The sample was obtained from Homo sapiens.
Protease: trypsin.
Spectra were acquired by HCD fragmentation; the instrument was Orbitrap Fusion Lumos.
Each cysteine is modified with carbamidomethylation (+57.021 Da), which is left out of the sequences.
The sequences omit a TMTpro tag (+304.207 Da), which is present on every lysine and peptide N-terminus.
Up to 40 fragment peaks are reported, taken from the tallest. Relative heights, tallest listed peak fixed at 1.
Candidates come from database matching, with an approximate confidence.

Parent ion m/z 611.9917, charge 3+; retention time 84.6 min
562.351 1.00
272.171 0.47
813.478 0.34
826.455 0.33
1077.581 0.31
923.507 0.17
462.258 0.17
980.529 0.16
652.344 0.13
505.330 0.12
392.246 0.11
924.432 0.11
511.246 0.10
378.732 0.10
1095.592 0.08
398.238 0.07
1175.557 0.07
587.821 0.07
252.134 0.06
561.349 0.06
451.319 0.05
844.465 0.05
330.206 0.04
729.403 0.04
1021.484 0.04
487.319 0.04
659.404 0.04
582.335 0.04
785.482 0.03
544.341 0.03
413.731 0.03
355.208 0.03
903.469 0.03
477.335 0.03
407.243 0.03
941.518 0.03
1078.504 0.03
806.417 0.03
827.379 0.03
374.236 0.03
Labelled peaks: 252.13 is internal GPP; 272.17 is y2; 355.21 is y3-H3PO4; 392.25 is b1; 413.73 is y7-H3PO4++; 462.26 is y8-H3PO4++; 477.34 is a2; 487.32 is b2-H2O; 505.33 is b2; 511.25 is y8++; 544.34 is b3-H2O; 562.35 is b3; 582.34 is y5-H3PO4; 587.82 is y11-H3PO4++; 659.40 is b4; 729.40 is y6-H3PO4; 785.48 is a6; 813.48 is b6; 826.46 is y7-H3PO4; 827.38 is y6; 923.51 is y8-H3PO4; 924.43 is y7; 980.53 is y9-H3PO4; 1021.48 is y8; 1077.58 is y10-H3PO4; 1078.50 is y9; 1175.56 is y10
Best hit: SLGPPGPPFNIT[Phospho]PR
Match probability: 99%
Runners-up: n/a
Modified residues: phosphorylation on T12 | Monoisotopic mass: 1832.9511 Da | Precursor mass error: +1.2 ppm | Explained intensity: 85% | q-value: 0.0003 | Species: Homo sapiens | Observed mass: 1832.953 Da